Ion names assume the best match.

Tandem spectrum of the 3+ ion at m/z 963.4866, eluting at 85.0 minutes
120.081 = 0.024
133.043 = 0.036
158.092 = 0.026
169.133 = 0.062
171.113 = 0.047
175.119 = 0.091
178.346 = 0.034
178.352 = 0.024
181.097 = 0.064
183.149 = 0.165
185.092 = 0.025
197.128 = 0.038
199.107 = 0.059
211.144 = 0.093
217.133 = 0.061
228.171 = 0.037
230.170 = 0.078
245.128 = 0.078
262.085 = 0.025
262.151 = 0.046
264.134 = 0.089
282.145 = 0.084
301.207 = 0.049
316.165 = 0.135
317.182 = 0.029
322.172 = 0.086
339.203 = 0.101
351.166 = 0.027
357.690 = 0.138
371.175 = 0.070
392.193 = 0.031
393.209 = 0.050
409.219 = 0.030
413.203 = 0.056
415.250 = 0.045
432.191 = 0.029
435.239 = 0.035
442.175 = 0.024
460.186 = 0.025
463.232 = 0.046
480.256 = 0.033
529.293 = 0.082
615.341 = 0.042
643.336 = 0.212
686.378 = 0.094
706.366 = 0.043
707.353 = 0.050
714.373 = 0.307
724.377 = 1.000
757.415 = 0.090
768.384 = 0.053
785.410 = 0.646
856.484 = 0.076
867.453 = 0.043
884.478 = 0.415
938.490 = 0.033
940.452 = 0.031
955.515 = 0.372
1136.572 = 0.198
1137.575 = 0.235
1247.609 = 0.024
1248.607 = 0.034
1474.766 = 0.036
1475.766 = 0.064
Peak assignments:
175.119: y(1)
262.151: y(2)
409.219: y(3)
480.256: y(4)
724.377: y(6)
940.452: y(8)
1136.572: y(10)
1474.766: y(13)
301.207: b(1)
415.250: b(2)
529.293: b(3)
643.336: b(4)
714.373: b(5)
785.410: b(6)
884.478: b(7)
955.515: b(8)
158.092: y(1)-NH3
245.128: y(2)-NH3
392.193: y(3)-NH3
463.232: y(4)-NH3
706.366: y(6)-H2O
707.353: y(6)-NH3
1247.609: y(11)-NH3
768.384: b(6)-NH3
867.453: b(7)-NH3
938.490: b(8)-NH3
615.341: a(4)
686.378: a(5)
757.415: a(6)
856.484: a(7)
169.133: internal PV-CO
171.113: internal AV
181.097: internal PT-H2O
183.149: internal PL-CO
197.128: internal PV
199.107: internal PT
211.144: internal PL
262.085: internal TC[Carbamidomethyl]
316.165: internal PFA
339.203: internal PLQ
371.175: internal C[Carbamidomethyl]PL
413.203: internal PVTD
460.186: internal PTTC[Carbamidomethyl]
120.081: imm(F)
133.043: imm(C(cam))
230.170: tag ion
1137.575: y(10) 13C
1248.607: y(11)-NH3 13C
1475.766: y(13) 13C
Best hit: [TMT6plex]-ANNNAAVAPTTC[Carbamidomethyl]PLQPVTDPFAFSR
How sure: 0.99
Other possibilities: n/a
Molecular formula: C124[13C]4H199N34[15N]O39S | Calculated monoisotopic mass: 2887.4490 Da | Share of listed intensity explained: 88% | Backbone bonds with an ion: 16 of 24 | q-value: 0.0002 | Protein match: Protein transport protein Sec16A (SEC16A, O15027) | Protein positions: 35-59 | Stretches of unproven order: P9-C12, P13-Q15, P16-V17, T18-D19, P20-F21

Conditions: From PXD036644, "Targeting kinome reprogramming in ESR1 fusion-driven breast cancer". Species in the dataset: Homo sapiens and Mus musculus. Cryo-pulverized tumors lysed in 8M urea, LysC/trypsin digested, TMT11 labelled, high-pH RP fractionated (96 to 25 fractions); Fe-NTA phosphopeptide enrichment; Easy-nLC 1200 with Orbitrap Fusion Lumos, HCD. The enzyme used for digestion was trypsin. Fragmented by HCD.